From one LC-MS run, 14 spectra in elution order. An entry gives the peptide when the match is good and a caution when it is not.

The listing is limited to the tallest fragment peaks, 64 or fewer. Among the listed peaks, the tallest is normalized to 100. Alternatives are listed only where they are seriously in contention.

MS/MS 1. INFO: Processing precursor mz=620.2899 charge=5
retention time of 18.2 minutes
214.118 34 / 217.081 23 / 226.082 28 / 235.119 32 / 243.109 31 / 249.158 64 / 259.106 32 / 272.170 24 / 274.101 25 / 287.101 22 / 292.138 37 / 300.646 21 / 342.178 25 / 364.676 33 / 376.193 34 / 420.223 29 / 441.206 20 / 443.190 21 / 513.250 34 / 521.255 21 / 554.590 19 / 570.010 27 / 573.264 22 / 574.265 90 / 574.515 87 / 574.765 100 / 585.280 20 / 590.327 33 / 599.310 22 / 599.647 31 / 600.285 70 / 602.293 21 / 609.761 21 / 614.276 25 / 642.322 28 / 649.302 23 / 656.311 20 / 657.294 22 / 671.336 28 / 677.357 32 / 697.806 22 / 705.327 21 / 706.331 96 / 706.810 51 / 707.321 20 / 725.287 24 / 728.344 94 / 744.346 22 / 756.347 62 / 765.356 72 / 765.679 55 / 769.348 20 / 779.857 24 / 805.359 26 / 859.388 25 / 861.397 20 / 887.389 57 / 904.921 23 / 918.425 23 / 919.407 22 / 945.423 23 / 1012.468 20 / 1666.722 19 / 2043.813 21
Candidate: VNQYLADPHSAKPASETATDSE[+57.0215]GASHSNR
Probability: 10%
Next best: VNQYLADPHSAKPASETATD[+57.0215]SEGASHSNR (10%); VNQYLADPHSAKPASE[+57.0215]TATDSEGASHSNR (10%)
Fragment ions for the leading candidate: 728.344 = y7, 765.356 = y22+++, 600.285 = y5, 887.389 = y17++, 292.138 = y5-NH3++, 376.193 = y3, 513.250 = y4, 214.118 = b2, 364.676 = y7++, 342.178 = b3, 919.407 = y26+++, 300.646 = y5++

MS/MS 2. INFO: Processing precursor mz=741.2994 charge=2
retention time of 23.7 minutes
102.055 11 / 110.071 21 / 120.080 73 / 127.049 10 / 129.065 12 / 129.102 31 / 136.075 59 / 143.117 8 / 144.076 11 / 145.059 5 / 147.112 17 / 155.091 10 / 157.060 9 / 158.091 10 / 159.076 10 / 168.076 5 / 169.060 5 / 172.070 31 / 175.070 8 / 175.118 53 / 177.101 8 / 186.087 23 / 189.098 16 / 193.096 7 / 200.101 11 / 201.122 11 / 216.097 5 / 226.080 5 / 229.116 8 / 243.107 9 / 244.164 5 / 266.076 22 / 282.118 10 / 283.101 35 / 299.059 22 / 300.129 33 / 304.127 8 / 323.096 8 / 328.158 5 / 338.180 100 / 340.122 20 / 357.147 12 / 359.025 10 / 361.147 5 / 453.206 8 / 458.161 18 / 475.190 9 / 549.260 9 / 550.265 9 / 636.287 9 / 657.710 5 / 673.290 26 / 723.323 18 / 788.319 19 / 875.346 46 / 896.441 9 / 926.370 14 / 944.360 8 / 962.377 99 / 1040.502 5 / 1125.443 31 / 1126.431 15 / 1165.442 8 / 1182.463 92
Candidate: NGQGYSSDYD[+57.0215]YR
Probability: 55%
Next best: NGQGYSSD[+57.0215]YDYR (10%)
Fragment ions for the leading candidate: 338.180 = y2, 962.377 = y7, 1182.463 = y9, 136.075 = Y immonium, 175.118 = y1, 875.346 = y6, 283.101 = b3-NH3, 300.129 = b3, 1125.443 = y8, 172.070 = b2, 673.290 = y4, 186.087 = int(GQ), 340.122 = b4-NH3, 788.319 = y5, 357.147 = b4, 144.076 = a2, 158.091 = y1-NH3, 282.118 = b3-H2O, 243.107 = int(GQG), 157.060 = int(SS-H2O), 175.070 = int(SS), 1165.442 = y9-NH3

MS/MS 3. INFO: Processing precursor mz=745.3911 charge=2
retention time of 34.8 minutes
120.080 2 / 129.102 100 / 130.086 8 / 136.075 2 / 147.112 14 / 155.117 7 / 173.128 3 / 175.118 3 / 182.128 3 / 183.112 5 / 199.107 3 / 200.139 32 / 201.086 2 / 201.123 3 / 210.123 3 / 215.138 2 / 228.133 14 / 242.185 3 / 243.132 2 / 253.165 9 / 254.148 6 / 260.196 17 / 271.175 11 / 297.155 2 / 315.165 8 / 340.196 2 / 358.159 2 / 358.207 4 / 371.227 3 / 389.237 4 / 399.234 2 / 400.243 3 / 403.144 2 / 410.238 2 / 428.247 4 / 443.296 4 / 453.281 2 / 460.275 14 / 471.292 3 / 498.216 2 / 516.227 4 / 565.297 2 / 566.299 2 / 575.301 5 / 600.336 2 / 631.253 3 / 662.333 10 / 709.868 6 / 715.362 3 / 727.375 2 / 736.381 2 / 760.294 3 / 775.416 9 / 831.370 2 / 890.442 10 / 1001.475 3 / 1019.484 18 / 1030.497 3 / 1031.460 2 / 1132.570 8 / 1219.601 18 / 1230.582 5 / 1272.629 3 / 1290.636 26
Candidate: AKASIEDLSDAELK
Probability: 99%
Next best: none
Fragment ions: 129.102 = y1-H2O, 200.139 = b2, 1290.636 = y12, 1219.601 = y11, 1019.484 = y9, 260.196 = y2, 460.275 = y4, 147.112 = y1, 271.175 = b3, 890.442 = y8, 662.333 = y6, 775.416 = y7, 253.165 = b3-H2O, 1132.570 = y10, 130.086 = y1-NH3, 709.868 = y13++, 254.148 = b3-NH3, 575.301 = y5, 183.112 = b2-NH3, 1230.582 = b12, 358.207 = b4, 389.237 = y3, 443.296 = a5, 471.292 = b5, 1001.475 = y9-H2O, 371.227 = y3-H2O, 1030.497 = b10, 182.128 = b2-H2O, 1272.629 = y12-H2O, 201.123 = int(SI), 715.362 = b7, 173.128 = int(SI-CO), 242.185 = y2-H2O, 403.144 = int(SDAE), 215.138 = int(IE-CO), 600.336 = b6, 201.086 = int(AE), 453.281 = b5-H2O, 736.381 = p-H2O++, 340.196 = b4-H2O, 358.159 = int(IED), 243.132 = int(IE)

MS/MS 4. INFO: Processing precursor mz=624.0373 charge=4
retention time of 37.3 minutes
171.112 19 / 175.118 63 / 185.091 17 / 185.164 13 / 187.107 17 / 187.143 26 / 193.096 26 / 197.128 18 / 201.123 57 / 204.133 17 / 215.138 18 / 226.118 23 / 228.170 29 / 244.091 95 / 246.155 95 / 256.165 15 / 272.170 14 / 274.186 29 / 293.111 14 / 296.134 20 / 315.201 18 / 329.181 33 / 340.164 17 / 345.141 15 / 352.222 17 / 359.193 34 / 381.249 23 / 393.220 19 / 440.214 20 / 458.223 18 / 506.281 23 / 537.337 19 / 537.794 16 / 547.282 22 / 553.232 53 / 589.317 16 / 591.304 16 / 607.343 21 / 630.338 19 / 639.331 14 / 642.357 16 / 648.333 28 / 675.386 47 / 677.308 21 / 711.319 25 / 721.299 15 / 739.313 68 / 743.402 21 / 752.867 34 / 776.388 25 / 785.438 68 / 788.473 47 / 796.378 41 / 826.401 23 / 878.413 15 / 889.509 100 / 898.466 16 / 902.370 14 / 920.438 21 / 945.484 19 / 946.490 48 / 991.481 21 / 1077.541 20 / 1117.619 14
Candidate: [+57.0215]-HTAGEWYSDEADKGIQTSVDAR
Probability: 45%
Next best: H[+57.0215]TAGEWYSDEADKGIQTSVDAR (30%)
Fragment ions for the leading candidate: 246.155 = y2, 739.313 = b6, 175.118 = y1, 553.232 = b5, 946.490 = y9, 796.378 = y15++, 752.867 = y14++, 648.333 = y6, 776.388 = y7, 711.319 = a6, 547.282 = y5, 296.134 = b2, 537.794 = y10++, 721.299 = b6-H2O, 902.370 = b7

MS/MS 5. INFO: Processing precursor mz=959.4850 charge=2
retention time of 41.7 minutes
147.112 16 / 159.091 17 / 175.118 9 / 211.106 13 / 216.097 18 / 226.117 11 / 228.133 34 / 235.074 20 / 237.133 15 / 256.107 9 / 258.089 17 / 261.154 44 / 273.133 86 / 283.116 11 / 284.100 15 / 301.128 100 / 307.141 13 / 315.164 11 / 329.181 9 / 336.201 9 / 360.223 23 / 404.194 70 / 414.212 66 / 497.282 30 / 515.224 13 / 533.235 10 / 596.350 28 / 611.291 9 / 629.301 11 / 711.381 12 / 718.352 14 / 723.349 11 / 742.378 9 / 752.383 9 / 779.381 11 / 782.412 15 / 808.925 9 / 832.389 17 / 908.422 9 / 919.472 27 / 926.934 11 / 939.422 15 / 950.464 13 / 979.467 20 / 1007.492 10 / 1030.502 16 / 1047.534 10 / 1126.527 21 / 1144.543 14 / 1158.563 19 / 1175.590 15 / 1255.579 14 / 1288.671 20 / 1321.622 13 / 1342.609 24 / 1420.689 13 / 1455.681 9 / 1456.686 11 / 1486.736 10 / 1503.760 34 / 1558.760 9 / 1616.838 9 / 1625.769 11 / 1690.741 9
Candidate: NWISQIQQHADVHVNK picked at isotope +1
Probability: 90%
Next best: none
Fragment ions: 301.128 = b2, 273.133 = a2, 414.212 = b3, 261.154 = y2, 1503.760 = y13, 497.282 = y4, 596.350 = y5, 919.472 = y8, 360.223 = y3, 1288.671 = y11, 1158.563 = y10-NH3, 216.097 = int(SQ), 159.091 = W immonium, 147.112 = y1, 1030.502 = y9-NH3, 1175.590 = y10, 284.100 = b2-NH3, 782.412 = y7, 237.133 = int(VH), 1321.622 = b11, 1420.689 = b12, 950.464 = p-NH3++, 711.381 = y6, 629.301 = b5, 779.381 = b13++, 283.116 = b2-H2O, 1047.534 = y9, 1486.736 = y13-NH3, 808.925 = y14++, 611.291 = b5-H2O, 752.383 = y13++, 329.181 = int(ISQ), 742.378 = b6, 1616.838 = y14, 336.201 = int(VHV)

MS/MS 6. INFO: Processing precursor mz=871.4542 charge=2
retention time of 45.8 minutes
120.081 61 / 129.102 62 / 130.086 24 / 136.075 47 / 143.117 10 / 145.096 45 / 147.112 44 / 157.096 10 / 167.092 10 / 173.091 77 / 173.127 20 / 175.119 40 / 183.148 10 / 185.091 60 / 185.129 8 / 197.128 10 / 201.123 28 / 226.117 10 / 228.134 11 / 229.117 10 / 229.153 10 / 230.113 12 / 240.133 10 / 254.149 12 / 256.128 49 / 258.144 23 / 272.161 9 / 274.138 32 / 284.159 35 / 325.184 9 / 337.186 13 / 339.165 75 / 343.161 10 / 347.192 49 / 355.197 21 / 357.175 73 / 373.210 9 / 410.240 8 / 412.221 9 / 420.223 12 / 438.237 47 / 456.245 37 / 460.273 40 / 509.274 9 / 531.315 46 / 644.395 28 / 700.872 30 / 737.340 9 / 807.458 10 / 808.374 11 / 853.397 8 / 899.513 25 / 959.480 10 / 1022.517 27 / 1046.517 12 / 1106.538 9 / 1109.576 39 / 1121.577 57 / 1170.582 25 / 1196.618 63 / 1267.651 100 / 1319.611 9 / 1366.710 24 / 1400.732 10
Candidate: TATTVASSSQYLALAEK picked at isotope +1
Probability: 99%
Next best: none
Fragment ions: 1267.651 = y12, 173.091 = b2, 357.175 = b4-H2O, 1196.618 = y11, 129.102 = y1-H2O, 256.128 = b3-H2O, 347.192 = y3, 136.075 = Y immonium, 531.315 = y5, 145.096 = a2, 147.112 = y1, 460.273 = y4, 1109.576 = y10, 456.245 = b5-H2O, 274.138 = b3, 644.395 = y6, 201.123 = int(TV), 1366.710 = y13, 130.086 = y1-NH3, 258.144 = y2-H2O, 173.127 = int(TV-CO), 254.149 = int(TVA-H2O), 807.458 = y7, 272.161 = int(TVA), 185.129 = int(LA)

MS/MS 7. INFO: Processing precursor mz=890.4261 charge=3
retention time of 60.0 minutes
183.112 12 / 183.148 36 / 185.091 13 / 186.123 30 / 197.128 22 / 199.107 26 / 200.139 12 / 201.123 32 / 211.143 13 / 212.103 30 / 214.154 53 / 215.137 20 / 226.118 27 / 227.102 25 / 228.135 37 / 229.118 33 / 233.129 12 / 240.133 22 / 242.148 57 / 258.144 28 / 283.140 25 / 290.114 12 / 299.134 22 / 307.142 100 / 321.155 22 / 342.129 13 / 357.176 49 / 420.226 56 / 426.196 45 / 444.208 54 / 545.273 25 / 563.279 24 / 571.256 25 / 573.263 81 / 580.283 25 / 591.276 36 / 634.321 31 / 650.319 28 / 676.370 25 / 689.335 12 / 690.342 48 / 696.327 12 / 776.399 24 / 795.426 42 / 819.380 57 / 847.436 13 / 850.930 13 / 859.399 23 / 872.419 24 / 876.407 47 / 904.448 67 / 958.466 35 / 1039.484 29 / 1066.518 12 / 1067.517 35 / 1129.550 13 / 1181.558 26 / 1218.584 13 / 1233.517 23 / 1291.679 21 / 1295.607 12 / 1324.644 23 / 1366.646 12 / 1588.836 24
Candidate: [+57.0215]-LADSFVEVPGGSSANNYGNVDVIC[+57.0215]K
Probability: 75%
Next best: none
Fragment ions: 307.142 = y2, 573.263 = b5-H2O, 904.448 = y8, 242.148 = b2, 819.380 = b7, 420.226 = y3, 444.208 = b4, 214.154 = a2, 357.176 = b3, 690.342 = b6, 876.407 = y17++, 426.196 = b4-H2O, 591.276 = b5, 1067.517 = y9, 229.118 = int(VE), 201.123 = int(VE-CO), 634.321 = y5, 212.103 = int(PGG), 1181.558 = y10, 563.279 = a5, 299.134 = int(PGGS), 197.128 = int(VP), 847.436 = y7, 1129.550 = b11, 1295.607 = y11, 290.114 = y2-NH3, 1366.646 = y12

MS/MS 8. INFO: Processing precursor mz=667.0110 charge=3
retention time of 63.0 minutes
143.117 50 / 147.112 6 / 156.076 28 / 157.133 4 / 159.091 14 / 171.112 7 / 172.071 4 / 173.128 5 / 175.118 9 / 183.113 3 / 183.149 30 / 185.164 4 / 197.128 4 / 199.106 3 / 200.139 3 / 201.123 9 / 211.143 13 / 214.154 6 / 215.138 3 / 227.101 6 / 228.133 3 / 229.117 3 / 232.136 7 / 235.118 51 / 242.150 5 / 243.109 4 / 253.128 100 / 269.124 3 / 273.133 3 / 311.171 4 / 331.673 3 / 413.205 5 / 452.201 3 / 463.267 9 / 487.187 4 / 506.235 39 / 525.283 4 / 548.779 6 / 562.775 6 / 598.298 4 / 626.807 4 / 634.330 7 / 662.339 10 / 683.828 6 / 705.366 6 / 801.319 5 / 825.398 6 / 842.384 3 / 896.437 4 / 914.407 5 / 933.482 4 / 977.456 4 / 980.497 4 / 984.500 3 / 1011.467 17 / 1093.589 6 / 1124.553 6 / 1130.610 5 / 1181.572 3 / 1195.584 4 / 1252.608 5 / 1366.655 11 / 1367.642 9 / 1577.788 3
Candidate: GIPLWQHYADIAGNPIPH
Probability: 90%
Next best: none
Fragment ions: 253.128 = y2, 235.118 = y2-H2O, 143.117 = a2, 156.076 = y1, 159.091 = W immonium, 662.339 = int(PLWQH), 463.267 = y4, 171.112 = b2, 634.330 = y6, 232.136 = y4++, 705.366 = y7, 825.398 = int(PLWQHY), 242.150 = int(IAG), 243.109 = int(AGN), 525.283 = int(PLWQ), 933.482 = y9, 452.201 = int(WQH), 1181.572 = b10, 269.124 = int(GNP)

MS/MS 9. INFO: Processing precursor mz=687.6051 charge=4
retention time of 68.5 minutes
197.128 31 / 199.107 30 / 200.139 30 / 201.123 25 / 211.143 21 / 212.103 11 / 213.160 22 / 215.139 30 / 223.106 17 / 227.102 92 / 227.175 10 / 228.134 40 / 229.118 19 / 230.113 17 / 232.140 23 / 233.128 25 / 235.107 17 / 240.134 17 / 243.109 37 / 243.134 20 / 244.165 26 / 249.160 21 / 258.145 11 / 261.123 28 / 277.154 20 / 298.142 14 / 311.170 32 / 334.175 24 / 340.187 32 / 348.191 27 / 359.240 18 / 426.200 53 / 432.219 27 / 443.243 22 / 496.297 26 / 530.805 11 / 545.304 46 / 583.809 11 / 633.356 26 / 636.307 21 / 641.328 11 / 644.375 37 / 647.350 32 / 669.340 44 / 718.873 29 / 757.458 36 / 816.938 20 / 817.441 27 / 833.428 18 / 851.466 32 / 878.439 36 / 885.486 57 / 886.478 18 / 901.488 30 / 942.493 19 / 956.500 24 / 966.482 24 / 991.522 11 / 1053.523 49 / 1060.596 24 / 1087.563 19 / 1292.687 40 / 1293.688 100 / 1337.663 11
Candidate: VAYLALASYETQVGNISDAFHHALR picked at isotope +1
Probability: 90%
Next best: none
Fragment ions: 1053.523 = y9, 669.340 = y12++, 851.466 = y7, 718.873 = y13++, 633.356 = y5, 496.297 = y4, 966.482 = y8, 334.175 = b3, 359.240 = y3, 833.428 = y15++, 1337.663 = y12, 583.809 = y10++

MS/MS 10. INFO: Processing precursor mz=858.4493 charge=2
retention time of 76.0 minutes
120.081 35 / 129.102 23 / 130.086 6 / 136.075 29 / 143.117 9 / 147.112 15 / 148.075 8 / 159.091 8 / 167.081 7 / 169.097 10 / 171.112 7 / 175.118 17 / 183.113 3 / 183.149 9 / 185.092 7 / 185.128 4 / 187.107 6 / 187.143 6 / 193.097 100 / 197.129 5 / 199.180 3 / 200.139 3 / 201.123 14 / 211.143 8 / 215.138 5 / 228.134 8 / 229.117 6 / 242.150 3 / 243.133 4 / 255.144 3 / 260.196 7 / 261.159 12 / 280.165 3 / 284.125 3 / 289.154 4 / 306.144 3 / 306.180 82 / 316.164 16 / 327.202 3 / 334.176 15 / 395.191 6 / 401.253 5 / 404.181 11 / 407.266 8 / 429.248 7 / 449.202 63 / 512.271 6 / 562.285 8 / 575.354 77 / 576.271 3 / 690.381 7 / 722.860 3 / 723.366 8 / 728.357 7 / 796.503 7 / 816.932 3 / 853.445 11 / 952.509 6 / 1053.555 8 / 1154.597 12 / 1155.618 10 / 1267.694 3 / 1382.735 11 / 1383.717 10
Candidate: [+57.0215]-YLDITTVYDPAFLK
Probability: 70%
Next best: none
Fragment ions: 193.097 = a1, 306.180 = a2, 575.354 = y5, 449.202 = b3, 120.081 = F immonium, 136.075 = Y immonium, 129.102 = y1-H2O, 316.164 = b2-H2O, 147.112 = y1, 334.176 = b2, 201.123 = int(TV), 261.159 = int(FL), 1154.597 = y10, 853.445 = y7, 1382.735 = y12, 169.097 = int(PA), 562.285 = b4, 1053.555 = y9, 407.266 = y3, 429.248 = int(PAFL), 260.196 = y2, 690.381 = y6, 952.509 = y8, 130.086 = y1-NH3, 229.117 = int(LD), 187.143 = int(IT-CO), 215.138 = int(IT), 197.129 = int(IT-H2O), 284.125 = int(DPA), 183.113 = int(TV-H2O), 1267.694 = y11

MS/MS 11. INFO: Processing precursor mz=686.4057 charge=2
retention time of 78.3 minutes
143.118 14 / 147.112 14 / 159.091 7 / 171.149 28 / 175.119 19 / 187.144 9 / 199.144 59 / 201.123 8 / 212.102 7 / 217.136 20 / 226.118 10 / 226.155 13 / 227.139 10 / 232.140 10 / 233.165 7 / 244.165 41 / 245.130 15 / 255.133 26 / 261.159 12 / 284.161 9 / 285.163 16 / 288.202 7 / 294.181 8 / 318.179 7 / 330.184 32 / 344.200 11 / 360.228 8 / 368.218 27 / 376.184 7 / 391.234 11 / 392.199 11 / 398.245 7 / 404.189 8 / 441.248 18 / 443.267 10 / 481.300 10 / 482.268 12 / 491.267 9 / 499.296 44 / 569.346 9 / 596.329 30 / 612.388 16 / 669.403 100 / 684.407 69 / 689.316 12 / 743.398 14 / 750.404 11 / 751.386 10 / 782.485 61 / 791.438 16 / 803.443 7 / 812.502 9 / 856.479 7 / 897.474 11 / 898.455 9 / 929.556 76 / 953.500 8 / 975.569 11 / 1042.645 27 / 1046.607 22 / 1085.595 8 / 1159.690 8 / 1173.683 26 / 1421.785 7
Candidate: VVMLFLGLPNIR
Probability: 90%
Next best: none
Fragment ions: 669.403 = y6, 929.556 = y8, 782.485 = y7, 199.144 = b2, 499.296 = y4, 330.184 = b3, 171.149 = a2, 1042.645 = y9, 1173.683 = y10, 217.136 = int(ML-CO), 175.119 = y1, 612.388 = y5, 245.130 = int(ML), 482.268 = y4-NH3, 261.159 = int(LF), 344.200 = int(VML), 392.199 = int(MLF), 443.267 = b4, 491.267 = int(VMLF), 212.102 = int(PN), 318.179 = int(FLG), 288.202 = y2, 233.165 = int(LF-CO)

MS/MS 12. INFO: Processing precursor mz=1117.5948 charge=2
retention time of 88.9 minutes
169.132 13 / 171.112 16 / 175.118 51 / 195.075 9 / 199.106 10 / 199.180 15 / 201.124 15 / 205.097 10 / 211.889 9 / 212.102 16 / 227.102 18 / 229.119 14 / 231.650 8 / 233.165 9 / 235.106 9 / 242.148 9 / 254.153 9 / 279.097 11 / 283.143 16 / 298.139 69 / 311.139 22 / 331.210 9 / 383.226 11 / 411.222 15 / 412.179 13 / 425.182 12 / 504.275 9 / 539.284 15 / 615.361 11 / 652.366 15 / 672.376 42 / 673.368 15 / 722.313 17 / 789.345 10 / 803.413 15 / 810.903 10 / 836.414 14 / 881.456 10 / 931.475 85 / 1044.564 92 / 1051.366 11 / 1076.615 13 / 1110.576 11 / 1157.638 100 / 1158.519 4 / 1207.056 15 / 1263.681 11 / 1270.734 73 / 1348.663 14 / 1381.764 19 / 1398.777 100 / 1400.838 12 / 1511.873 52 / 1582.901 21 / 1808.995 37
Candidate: YFNPEAIQILIQMGVANGVR picked at isotope +1
Probability: 99%
Next best: none
Fragment ions: 1157.638 = y11, 1398.777 = y13, 1044.564 = y10, 931.475 = y9, 1270.734 = y12, 298.139 = int(PEA), 1511.873 = y14, 175.118 = y1, 672.376 = y7, 1808.995 = y17, 311.139 = b2, 1582.901 = y15, 1381.764 = y13-NH3, 227.102 = int(PE), 722.313 = b6, 283.143 = a2, 212.102 = int(NP), 171.112 = int(VA), 411.222 = int(PEAI), 803.413 = y8, 539.284 = int(PEAIQ), 652.366 = int(PEAIQI), 412.179 = int(NPEA), 425.182 = b3, 615.361 = y6, 199.106 = int(PE-CO), 242.148 = int(IQ), 331.210 = y3

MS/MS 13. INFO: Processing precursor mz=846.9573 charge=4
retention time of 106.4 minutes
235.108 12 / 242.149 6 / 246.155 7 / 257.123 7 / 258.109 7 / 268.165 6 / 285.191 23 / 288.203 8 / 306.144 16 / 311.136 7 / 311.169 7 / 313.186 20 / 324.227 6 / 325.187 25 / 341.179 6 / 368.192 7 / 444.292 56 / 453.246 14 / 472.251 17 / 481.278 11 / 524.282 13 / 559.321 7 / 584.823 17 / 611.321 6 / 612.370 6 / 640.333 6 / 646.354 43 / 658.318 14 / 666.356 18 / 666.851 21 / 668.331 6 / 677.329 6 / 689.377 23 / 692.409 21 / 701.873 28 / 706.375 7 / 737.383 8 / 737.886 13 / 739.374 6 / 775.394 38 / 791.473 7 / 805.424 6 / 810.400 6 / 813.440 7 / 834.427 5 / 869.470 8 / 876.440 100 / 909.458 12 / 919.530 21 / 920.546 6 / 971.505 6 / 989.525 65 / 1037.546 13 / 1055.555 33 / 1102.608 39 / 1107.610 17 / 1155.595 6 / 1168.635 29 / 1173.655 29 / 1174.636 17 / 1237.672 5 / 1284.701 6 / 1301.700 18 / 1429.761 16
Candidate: AAGISVLEQWLYAAAAGSPVQQALLTESDGVLR
Probability: 90%
Next best: none
Fragment ions: 876.440 = y8, 989.525 = y9, 444.292 = y4, 646.354 = y6, 1102.608 = y10, 775.394 = y7, 1055.555 = b10, 1173.655 = y11, 1168.635 = b11, 325.187 = int(PVQ), 285.191 = a4, 313.186 = b4, 1301.700 = y12, 306.144 = int(YAA), 1429.761 = y13, 453.246 = int(PVQQ), 1037.546 = b10-H2O, 524.282 = int(PVQQA), 235.108 = int(YA), 481.278 = b6-H2O, 288.203 = y2, 869.470 = b9, 813.440 = y15++, 258.109 = int(EQ), 257.123 = int(QQ), 706.375 = y13-H2O++, 559.321 = y5, 242.149 = int(AGI), 612.370 = b7, 341.179 = int(GSPV), 971.505 = y9-H2O

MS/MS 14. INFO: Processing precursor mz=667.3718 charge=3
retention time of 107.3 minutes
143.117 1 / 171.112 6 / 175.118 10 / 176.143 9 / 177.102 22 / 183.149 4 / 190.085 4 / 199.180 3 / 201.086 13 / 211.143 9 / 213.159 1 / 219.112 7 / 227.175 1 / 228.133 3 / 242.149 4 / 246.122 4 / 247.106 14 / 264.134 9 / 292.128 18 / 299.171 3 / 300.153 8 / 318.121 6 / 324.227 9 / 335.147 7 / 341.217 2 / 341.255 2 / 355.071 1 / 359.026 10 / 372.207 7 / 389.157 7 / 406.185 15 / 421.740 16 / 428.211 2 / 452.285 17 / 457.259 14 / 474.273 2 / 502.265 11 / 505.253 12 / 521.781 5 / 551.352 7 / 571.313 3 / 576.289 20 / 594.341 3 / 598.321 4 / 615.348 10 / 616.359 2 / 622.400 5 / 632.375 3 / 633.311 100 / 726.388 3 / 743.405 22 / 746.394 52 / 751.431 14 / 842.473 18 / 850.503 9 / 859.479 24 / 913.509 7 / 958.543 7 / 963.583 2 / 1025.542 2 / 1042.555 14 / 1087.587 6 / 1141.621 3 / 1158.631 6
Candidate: [+57.0215]-FSPLLQVAEVLIGAVAC[+57.0215]R
Probability: 45%
Next best: none
Fragment ions: 633.311 = y6, 746.394 = y7, 859.479 = y8, 743.405 = b6, 177.102 = a1, 576.289 = y5, 292.128 = b2, 842.473 = b7, 452.285 = int(PLLQ), 406.185 = y3, 1042.555 = b9, 201.086 = int(AE), 505.253 = y4, 502.265 = b4, 615.348 = b5, 175.118 = y1, 264.134 = a2, 324.227 = int(PLL), 211.143 = int(PL), 300.153 = int(VAE), 958.543 = y9, 551.352 = int(PLLQV), 389.157 = y3-NH3, 335.147 = y2, 913.509 = b8, 318.121 = y2-NH3, 1158.631 = y11, 171.112 = int(VA), 1087.587 = y10, 183.149 = int(PL-CO), 242.149 = int(LQ), 199.180 = int(LL-CO), 1141.621 = b10, 299.171 = int(QVA), 228.133 = int(QV), 341.217 = int(LQV), 474.273 = a4, 428.211 = int(QVAE), 227.175 = int(LL), 213.159 = int(VL), 143.117 = int(VA-CO)

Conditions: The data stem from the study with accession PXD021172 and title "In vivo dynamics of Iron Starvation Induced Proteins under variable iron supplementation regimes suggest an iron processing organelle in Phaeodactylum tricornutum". Species of origin: Phaeodactylum tricornutum. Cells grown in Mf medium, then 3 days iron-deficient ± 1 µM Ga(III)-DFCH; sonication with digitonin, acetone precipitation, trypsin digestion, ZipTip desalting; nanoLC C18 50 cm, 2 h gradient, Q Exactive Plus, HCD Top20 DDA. Sample conditions: material: cells. Cleaved with trypsin. For these measurements the instrument was Q Exactive Plus.